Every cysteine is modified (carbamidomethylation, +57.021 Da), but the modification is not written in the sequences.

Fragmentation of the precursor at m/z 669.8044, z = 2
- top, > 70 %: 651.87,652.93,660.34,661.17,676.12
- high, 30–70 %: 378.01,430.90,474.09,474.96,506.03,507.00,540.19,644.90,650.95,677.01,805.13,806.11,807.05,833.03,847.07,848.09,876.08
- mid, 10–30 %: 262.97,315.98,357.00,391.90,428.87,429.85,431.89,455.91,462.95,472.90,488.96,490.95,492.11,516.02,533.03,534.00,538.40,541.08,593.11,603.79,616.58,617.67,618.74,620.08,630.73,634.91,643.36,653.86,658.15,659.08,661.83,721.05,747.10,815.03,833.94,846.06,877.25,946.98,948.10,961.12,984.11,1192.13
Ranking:
- FDEAAEGLQCAK (99%)
PTMs: only the fixed ones
Chemical formula: C56H87N15O21S
Bond coverage: 8 of 11
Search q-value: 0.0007
Observed mass: 1337.594 Da
Peptide ends: one end was not made by the enzyme
Order taken from the database: F1-D2, G7-L8, C10-A11
Identified fragments:
ion	m/z
precursor-H2O++	660.34
y6	676.12
y7	805.13
y4	506.03
y8	876.08
y7 13C	806.11
y3	378.01
b8	833.03
y6 13C	677.01
y9++	474.09
b9	961.12
y8 13C	877.25
b11	1192.13
b2	262.97
b4	462.95
y4-NH3	488.96
b5-H2O	516.02
b3	391.90
b8 13C	833.94
b8-H2O	815.03

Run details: Protease for the digest: trypsin. Dissociation method: CID. Fragment masses are of low resolution, good to about 0.5 m/z.